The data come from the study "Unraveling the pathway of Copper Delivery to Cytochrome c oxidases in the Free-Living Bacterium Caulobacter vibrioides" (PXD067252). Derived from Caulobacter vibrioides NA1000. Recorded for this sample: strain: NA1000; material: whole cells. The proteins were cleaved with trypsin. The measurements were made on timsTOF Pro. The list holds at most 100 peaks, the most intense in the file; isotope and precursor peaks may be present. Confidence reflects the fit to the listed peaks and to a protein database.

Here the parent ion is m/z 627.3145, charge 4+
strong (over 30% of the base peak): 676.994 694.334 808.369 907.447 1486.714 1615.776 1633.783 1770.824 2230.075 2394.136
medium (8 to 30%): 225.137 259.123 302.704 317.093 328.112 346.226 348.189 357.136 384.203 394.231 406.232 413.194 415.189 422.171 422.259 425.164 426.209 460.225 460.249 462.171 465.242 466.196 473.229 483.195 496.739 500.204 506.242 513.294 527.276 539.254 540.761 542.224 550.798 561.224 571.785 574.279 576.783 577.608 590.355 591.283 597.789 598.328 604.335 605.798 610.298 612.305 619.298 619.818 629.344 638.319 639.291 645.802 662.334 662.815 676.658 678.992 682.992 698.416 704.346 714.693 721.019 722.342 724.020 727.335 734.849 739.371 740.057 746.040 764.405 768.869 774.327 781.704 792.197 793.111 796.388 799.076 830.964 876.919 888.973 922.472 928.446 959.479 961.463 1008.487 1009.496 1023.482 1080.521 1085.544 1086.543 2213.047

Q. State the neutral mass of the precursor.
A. It comes to 2505.229 Da, via (m/z − 1.00728) × 4.

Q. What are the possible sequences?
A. IYALQFHPEVYHTVNGPAMYR (prob. 99%)

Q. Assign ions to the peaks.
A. 348.189 = b3, 413.194 = int. QFH, 645.802 = y11-H2O^2, 694.334 = y6, 704.346 = y12^2, 727.335 = int. PEVYHT, 768.869 = y13^2, 808.369 = y7, 876.919 = y15-H2O^2, 907.447 = y8, 1008.487 = y9, 1023.482 = y17^2, 1615.776 = y14-H2O, 1633.783 = y14, 1770.824 = y15, 2213.047 = y19-NH3, 2230.075 = y19

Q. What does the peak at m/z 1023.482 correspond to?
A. Assignment for m/z 1023.482: y17^2, i.e. the last 17 residues (QFHPEVYHTVNGPAMYR), charge 2+.